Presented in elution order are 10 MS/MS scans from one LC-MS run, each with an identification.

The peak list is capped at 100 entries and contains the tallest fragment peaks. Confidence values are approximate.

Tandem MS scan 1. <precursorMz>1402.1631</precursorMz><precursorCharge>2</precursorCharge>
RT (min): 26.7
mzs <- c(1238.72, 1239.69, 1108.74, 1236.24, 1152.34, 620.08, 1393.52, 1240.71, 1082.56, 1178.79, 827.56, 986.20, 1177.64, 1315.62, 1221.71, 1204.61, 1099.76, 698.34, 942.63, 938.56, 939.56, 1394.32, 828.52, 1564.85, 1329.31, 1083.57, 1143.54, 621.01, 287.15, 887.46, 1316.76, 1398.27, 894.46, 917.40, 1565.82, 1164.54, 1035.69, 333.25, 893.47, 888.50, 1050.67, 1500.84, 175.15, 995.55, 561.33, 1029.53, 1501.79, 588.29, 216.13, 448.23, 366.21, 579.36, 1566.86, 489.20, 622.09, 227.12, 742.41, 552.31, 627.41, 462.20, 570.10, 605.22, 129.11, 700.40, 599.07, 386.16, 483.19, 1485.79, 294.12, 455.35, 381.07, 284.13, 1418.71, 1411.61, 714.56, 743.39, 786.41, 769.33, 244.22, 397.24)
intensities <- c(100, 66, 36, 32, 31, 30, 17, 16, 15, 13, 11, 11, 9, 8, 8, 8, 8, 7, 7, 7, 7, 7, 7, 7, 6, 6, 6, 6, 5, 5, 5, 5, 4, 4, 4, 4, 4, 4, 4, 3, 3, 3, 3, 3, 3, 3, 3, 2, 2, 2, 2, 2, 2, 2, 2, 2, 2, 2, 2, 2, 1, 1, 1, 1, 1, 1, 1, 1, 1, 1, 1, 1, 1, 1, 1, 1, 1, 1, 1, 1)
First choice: SQAVDSPPVSVNHYSANSHQHIDWK
Probability correct: 0.99
Annotation:
mz,ion
216.13,b2
287.15,b3
333.25,y2
448.23,y3
561.33,y4
588.29,b6
698.34,y5
1108.74,y19^2+
1152.34,y20^2+
1178.79,b22^2+
1236.24,b23^2+

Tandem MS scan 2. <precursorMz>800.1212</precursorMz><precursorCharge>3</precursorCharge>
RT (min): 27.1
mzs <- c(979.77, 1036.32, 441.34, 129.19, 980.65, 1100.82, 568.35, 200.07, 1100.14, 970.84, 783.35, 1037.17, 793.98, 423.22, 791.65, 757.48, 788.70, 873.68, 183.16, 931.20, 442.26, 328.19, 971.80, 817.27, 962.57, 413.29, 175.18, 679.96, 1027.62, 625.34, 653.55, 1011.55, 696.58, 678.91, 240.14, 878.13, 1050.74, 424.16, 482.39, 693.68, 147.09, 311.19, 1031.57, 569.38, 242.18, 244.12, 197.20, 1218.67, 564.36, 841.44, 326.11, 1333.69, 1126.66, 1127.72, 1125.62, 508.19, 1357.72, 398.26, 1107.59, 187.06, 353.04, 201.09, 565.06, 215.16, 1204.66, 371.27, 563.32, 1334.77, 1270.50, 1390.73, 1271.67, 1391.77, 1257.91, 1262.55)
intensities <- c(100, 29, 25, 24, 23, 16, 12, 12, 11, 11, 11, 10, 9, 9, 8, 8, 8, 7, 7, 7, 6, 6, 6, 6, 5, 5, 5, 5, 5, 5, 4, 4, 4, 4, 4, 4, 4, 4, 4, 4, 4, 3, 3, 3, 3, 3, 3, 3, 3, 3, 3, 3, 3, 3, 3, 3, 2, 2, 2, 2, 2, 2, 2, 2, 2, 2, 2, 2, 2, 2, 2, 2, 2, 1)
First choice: AQKLPDLSLVENKEHKPGPIGK
Probability correct: 0.99
Annotation:
mz,ion
129.19,y1-18
147.09,y1
183.16,b2-17
187.06,y2-17
200.07,b2
311.19,b3-17
328.19,b3
413.29,a4
423.22,b4-18
441.34,b4
442.26,b4 isotope
568.35,y6
569.38,y6 isotope
625.34,a6
696.58,y7
783.35,b14^2+
873.68,y16^2+
931.20,y17^2+
962.57,y9
970.84,y18-18^2+ or y18-17^2+
979.77,y18^2+
1036.32,y19^2+
1100.14,y20^2+
1126.66,b21^2+
1204.66,y11
1333.69,y12
1334.77,y12 isotope

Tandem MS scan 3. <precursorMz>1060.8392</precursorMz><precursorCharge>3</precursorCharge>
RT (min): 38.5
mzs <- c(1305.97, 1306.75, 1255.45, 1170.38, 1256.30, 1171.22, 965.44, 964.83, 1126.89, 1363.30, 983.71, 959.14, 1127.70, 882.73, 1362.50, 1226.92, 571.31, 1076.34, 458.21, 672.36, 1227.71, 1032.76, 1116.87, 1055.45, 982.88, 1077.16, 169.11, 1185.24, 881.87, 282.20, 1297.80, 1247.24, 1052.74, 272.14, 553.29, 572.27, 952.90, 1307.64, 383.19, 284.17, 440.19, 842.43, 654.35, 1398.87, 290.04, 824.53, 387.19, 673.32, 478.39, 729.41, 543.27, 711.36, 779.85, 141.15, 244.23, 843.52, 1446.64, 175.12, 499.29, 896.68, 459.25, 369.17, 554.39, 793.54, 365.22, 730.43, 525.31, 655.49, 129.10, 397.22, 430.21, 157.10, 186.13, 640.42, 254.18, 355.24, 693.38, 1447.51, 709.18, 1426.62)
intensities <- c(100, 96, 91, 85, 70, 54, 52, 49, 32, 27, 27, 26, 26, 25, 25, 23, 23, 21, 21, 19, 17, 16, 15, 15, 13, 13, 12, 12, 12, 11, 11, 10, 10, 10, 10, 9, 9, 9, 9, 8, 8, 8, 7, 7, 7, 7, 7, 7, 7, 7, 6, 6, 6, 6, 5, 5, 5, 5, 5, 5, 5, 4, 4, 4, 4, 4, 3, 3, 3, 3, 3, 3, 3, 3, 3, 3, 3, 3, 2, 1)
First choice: SSDPALTGLSTSVSDNNFSSEEPSRKNPTR
Probability correct: 0.99
Annotation:
mz,ion
244.23,y4^2+
272.14,b3-18
290.04,b3
355.24,y3-18
369.17,b4-18
387.19,b4
440.19,b5-18
458.21,b5
459.25,b5 isotope
478.39,y8^2+
553.29,b6-18
554.39,b6-18 isotope
571.31,b6
572.27,b6 isotope
654.35,b7-18
655.49,b7-18 isotope
672.36,b7
673.32,b7 isotope
711.36,b8-18
729.41,b8
730.43,b8 isotope
842.43,b9
843.52,b9 isotope
881.87,y15^2+
964.83,y27^3+
982.88,y17^2+
1032.76,y18^2+
1076.34,y19^2+
1126.89,y20^2+
1170.38,y21^2+
1226.92,y22^2+
1255.45,y23^2+
1305.97,y24^2+
1362.50,y25^2+

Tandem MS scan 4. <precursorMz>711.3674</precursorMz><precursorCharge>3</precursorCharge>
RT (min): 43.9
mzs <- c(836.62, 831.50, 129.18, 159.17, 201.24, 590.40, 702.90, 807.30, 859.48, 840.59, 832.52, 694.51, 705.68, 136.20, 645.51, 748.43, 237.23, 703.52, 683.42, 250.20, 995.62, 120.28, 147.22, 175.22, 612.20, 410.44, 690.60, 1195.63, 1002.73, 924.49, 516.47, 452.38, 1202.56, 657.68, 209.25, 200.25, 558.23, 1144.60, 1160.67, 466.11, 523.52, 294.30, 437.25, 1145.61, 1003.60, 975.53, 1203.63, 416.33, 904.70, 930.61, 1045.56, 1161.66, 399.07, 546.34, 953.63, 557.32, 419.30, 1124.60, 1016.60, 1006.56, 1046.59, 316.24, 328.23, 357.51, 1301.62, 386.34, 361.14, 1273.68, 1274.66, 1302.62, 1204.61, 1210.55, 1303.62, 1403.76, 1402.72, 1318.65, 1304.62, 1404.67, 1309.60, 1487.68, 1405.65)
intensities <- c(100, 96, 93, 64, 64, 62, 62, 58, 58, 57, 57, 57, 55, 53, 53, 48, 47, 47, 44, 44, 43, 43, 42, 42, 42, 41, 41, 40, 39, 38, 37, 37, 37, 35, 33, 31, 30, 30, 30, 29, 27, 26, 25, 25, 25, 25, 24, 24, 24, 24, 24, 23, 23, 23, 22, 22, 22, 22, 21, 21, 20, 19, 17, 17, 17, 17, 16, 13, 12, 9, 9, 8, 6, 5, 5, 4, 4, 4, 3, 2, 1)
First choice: KTENTGVELDDVWELQKK
Probability correct: 0.99
Annotation:
mz,ion
129.18,y1-18
147.22,y1
159.17,imm(W)
237.23,b4^2+
316.24,b6^2+
386.34,y3-17
416.33,y6^2+
466.11,y7^2+
516.47,y4
523.52,y8^2+
546.34,a5
557.32,b5-17
645.51,y5
705.68,precursor-18^3+
831.50,y6
832.52,y6 isotope
859.48,b8
930.61,y7
1002.73,y17^2+
1045.56,y8
1160.67,y9
1161.66,y9 isotope
1202.56,b11
1203.63,b11 isotope
1273.68,y10
1274.66,y10 isotope
1301.62,b12
1302.62,b12 isotope
1402.72,y11
1403.76,y11 isotope
1487.68,b13

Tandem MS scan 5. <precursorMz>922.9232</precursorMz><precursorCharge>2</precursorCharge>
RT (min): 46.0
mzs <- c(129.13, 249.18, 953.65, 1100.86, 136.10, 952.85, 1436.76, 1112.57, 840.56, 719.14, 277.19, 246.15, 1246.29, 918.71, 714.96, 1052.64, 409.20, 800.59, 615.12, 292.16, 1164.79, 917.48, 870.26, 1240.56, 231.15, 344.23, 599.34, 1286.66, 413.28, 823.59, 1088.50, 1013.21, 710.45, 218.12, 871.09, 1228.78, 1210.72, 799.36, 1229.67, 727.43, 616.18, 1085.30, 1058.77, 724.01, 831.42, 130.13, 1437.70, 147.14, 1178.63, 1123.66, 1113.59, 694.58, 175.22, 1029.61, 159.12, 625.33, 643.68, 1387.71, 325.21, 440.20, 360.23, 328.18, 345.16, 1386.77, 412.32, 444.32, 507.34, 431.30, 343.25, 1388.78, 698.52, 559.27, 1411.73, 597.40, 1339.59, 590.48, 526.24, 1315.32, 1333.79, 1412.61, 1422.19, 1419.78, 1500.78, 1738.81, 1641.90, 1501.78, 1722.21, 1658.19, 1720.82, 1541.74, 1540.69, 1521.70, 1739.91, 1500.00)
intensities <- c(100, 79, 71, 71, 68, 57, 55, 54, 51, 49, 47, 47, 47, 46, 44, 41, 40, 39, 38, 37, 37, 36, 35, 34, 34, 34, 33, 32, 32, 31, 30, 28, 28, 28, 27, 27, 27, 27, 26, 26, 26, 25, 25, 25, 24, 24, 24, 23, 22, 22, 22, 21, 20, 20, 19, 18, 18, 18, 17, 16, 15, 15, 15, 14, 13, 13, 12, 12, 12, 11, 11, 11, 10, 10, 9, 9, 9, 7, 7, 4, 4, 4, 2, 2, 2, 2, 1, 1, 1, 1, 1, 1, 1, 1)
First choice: NMYPVQSNSGPYFNAR
Probability correct: 0.98
Annotation:
mz,ion
136.10,imm(Y)
175.22,y1
218.12,a2
246.15,b2 or y2
343.25,y3-17
360.23,y3
409.20,b3
507.34,y4
719.14,y13^2+
800.59,y14^2+
1112.57,y10
1113.59,y10 isotope
1240.56,y11
1339.59,y12
1419.78,y13-17
1436.76,y13
1437.70,y13 isotope

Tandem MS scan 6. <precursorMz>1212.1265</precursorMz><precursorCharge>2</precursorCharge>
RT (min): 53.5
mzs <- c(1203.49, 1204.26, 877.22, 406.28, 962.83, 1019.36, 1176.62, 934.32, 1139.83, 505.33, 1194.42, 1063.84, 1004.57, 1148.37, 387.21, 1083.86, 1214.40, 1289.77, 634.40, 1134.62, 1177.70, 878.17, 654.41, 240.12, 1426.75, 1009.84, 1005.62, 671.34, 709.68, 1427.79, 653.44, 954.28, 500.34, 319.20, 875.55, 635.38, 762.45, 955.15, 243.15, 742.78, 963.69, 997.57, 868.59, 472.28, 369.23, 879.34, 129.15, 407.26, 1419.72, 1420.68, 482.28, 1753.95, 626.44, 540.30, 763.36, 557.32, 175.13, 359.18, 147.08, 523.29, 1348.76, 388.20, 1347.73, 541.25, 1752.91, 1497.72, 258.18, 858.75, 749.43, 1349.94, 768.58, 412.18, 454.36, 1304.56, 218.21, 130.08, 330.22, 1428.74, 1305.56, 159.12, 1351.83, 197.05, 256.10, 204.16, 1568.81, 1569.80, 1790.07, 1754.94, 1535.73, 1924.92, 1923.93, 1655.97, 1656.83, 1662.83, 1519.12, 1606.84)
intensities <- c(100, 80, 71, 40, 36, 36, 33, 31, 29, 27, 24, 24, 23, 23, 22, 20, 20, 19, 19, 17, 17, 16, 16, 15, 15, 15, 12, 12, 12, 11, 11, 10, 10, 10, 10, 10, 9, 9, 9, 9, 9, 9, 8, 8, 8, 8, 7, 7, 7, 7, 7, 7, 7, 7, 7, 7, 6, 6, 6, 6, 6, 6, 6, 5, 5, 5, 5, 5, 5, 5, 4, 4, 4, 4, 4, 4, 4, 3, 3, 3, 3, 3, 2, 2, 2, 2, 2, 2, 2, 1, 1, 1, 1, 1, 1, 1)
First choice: GSLELGNPSAAHLGDELKEVSTAK
Probability correct: 0.99
Annotation:
mz,ion
129.15,y1-18
147.08,y1
218.21,y2
240.12,b3-18
258.18,b3
319.20,y3
359.18,a4
369.23,b4-18
387.21,b4
406.28,y4
407.26,y4 isotope
472.28,a5
482.28,b5-18
500.34,b5
505.33,y5
540.30,b6-17
557.32,b6
634.40,y6
635.38,y6 isotope
653.44,b7-18
654.41,b7-17
671.34,b7
749.43,y14^2+
762.45,y7
768.58,b8
875.55,y8
877.22,y17^2+
934.32,y18^2+
962.83,y19^2+
997.57,b11
1004.57,y9
1005.62,y9 isotope
1019.36,y20^2+
1083.86,y21^2+
1134.62,b12
1176.62,y11
1177.70,y11 isotope
1203.49,precursor-18^2+
1289.77,y12
1304.56,b14
1305.56,b14 isotope
1419.72,b15
1420.68,b15 isotope
1426.75,y13
1427.79,y13 isotope
1497.72,y14
1568.81,y15
1569.80,y15 isotope
1655.97,y16
1656.83,y16 isotope
1752.91,y17
1753.95,y17 isotope
1790.07,b18

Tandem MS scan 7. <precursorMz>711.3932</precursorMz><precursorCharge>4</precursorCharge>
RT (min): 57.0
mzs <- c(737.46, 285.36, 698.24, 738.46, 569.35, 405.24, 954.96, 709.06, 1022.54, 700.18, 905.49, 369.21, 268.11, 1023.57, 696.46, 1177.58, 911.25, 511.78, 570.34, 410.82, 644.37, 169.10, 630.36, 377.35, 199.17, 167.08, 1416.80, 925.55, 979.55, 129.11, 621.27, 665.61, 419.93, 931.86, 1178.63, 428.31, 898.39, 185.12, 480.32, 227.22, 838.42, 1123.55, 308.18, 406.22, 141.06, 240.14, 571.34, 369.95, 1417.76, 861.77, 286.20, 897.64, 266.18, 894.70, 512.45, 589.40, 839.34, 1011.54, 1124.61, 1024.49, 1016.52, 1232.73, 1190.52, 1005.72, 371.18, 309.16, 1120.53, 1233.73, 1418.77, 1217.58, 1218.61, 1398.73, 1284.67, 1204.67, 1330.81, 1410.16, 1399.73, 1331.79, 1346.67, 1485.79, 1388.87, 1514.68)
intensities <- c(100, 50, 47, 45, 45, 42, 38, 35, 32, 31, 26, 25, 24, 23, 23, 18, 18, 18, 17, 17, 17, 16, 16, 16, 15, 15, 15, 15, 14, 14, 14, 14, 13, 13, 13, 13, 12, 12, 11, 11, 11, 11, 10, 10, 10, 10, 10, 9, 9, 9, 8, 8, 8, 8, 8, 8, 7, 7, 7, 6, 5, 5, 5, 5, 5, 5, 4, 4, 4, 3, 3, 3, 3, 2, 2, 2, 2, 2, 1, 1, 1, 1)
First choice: TKPSNGLPPSPTPAAPPPLPSTPAPPVTR
Probability correct: 0.90
Annotation:
mz,ion
285.36,y5^2+
369.21,y7^2+
419.93,y8^2+
511.78,y10^2+
569.35,y5
570.34,y5 isotope
589.40,b12^2+
665.61,y13^2+
698.24,b7
709.06,b15^2+
737.46,y7
738.46,y7 isotope
838.42,y8
839.34,y8 isotope
911.25,b19^2+
925.55,y9
979.55,b10
1022.54,y10
1023.57,y10 isotope
1120.53,y23-18^2+
1177.58,b12
1178.63,b12 isotope
1232.73,y12
1233.73,y12 isotope
1284.67,b27^2+
1398.73,b15-18
1416.80,b15
1417.76,b15 isotope

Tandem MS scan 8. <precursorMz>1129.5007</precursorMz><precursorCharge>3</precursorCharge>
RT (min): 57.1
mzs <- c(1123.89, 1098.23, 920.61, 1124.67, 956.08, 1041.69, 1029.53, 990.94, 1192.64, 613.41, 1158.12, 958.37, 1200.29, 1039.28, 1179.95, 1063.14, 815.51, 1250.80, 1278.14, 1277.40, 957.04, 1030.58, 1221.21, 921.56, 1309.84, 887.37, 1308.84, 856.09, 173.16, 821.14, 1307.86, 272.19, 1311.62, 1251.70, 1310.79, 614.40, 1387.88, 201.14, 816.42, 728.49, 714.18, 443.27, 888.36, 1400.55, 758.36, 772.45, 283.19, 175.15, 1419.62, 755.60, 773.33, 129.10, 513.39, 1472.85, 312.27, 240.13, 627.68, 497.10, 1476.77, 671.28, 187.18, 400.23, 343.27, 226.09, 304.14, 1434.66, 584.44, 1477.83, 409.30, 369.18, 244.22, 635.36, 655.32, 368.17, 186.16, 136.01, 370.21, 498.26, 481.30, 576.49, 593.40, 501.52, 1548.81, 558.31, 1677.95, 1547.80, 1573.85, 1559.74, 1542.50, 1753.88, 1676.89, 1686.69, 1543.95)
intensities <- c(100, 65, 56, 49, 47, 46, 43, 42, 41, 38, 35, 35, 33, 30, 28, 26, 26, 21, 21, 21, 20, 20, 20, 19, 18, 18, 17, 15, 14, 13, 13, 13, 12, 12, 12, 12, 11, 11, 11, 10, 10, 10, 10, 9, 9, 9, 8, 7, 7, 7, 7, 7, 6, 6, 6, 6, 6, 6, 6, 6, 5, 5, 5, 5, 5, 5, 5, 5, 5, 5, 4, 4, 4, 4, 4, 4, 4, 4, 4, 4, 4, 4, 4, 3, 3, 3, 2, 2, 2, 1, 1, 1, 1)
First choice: SLCSEDHDGYYTTTHEAGNLYTLSDGLGNPR
Probability correct: 0.99
Annotation:
mz,ion
136.01,imm(Y)
173.16,a2
175.15,y1
201.14,b2
272.19,y2
304.14,b3
368.17,y3-18
369.18,y3-17
443.27,y4
613.41,y6
614.40,y6 isotope
635.36,b6
728.49,y7
772.45,b7
815.51,y8
816.42,y8 isotope
856.09,b15^2+
887.37,b8
888.36,b8 isotope
920.61,b16^2+
956.08,b17^2+
958.37,y18^2+
1029.53,y10
1030.58,y10 isotope
1039.28,b29^3+
1041.69,b19^2+
1063.14,y29^3+
1098.23,b20^2+
1123.89,precursor-18^3+
1179.95,b21^2+
1192.64,y11
1221.21,b22-18^2+
1250.80,y23^2+
1387.88,b25^2+
1419.62,y13
1476.77,y14
1477.83,y14 isotope
1547.80,y15
1573.85,b14
1676.89,y16

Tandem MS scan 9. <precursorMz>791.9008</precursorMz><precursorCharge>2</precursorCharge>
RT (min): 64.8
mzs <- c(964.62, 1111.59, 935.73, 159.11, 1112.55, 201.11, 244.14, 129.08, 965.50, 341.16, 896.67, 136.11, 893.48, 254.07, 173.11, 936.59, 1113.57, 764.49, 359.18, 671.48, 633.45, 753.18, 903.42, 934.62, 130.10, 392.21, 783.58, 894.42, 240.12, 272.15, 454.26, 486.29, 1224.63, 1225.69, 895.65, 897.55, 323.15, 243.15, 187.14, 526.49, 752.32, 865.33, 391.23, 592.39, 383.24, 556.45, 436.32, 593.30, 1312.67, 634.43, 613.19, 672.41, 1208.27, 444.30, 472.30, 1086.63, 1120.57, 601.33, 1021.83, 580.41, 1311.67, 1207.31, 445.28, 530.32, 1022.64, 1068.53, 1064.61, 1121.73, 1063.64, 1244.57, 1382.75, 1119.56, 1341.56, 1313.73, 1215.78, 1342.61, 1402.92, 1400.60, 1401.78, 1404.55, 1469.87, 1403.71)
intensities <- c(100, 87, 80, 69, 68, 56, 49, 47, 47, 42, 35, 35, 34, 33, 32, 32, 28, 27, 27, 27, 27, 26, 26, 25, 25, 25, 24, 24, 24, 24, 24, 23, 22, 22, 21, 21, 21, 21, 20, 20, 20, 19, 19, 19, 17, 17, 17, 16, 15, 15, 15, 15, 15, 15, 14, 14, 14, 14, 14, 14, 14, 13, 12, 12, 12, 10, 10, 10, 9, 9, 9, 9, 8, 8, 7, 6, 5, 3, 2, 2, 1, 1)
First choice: EAASLFAEMFGGKPK
Probability correct: 0.99
Annotation:
mz,ion
129.08,y1-18
173.11,a2
201.11,b2
244.14,y2 or a3
254.07,b3-18
272.15,b3
341.16,b4-18
359.18,b4
444.30,a5
454.26,b5-18
472.30,b5
486.29,y5
556.45,y10^2+
601.33,b6-18
633.45,y6
764.49,y7
893.48,y8
894.42,y8 isotope
964.62,y9
965.50,y9 isotope
1111.59,y10
1112.55,y10 isotope
1224.63,y11
1225.69,y11 isotope
1311.67,y12
1382.75,y13

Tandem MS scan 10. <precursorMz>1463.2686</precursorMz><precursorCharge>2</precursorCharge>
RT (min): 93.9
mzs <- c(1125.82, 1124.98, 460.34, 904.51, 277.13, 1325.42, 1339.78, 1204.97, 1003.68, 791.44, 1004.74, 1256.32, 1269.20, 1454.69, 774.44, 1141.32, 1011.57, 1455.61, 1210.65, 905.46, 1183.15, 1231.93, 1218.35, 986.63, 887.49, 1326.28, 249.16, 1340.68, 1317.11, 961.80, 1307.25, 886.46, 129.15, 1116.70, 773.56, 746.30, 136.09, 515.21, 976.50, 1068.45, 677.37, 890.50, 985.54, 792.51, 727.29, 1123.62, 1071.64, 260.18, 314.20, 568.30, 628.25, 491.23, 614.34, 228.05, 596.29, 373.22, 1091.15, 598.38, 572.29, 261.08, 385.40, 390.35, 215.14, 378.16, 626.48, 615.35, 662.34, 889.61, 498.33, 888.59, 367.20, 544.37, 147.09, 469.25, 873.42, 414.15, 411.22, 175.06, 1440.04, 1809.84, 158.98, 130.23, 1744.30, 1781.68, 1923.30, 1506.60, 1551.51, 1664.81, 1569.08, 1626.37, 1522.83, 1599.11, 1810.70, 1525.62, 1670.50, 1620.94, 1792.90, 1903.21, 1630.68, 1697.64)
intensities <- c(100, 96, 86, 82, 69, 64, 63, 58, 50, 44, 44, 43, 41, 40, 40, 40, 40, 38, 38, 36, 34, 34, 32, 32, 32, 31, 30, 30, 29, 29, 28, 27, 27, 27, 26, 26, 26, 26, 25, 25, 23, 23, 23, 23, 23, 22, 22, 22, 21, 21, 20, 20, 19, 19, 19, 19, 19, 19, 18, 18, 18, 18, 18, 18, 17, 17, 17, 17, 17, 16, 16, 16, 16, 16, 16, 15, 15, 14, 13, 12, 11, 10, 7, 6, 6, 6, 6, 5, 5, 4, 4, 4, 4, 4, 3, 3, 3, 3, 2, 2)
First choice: IYLTADNLVLNLQDESFTRGSDSLIK
Probability correct: 0.99
Annotation:
mz,ion
129.15,y1-18
136.09,imm(Y)
147.09,y1
249.16,a2
260.18,y2
277.13,b2
373.22,y3
390.35,b3
460.34,y4
491.23,b4
544.37,b5-18
662.34,y6
677.37,b6
774.44,b7-17
791.44,b7
792.51,b7 isotope
886.46,b8-18
887.49,b8-17
888.59,b8-17 isotope
904.51,b8
905.46,b8 isotope
976.50,y9
985.54,b9-18
986.63,b9-17
1003.68,b9
1011.57,y18^2+
1068.45,y19^2+
1116.70,b10
1123.62,y10
1124.98,y20^2+
1210.65,y11
1218.35,y22^2+
1325.42,y24^2+
1339.78,y12
1340.68,y12 isotope
1454.69,y13
1455.61,y13 isotope
1792.90,y16-17
1809.84,y16
1810.70,y16 isotope

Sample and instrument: In terms of species, the sample is from Mus musculus. Experimental condition: strain: TX1072 female embryonic stem cell line or derived clone; material: embryonic stem cell nuclear extract; extract: anti-FLAG immunoprecipitation, on-bead digest. The protein sample was treated with trypsin for digestion. The instrument was Orbitrap Fusion, and the fragmentation method was HCD. Expect fragment mass errors of up to 0.5 m/z.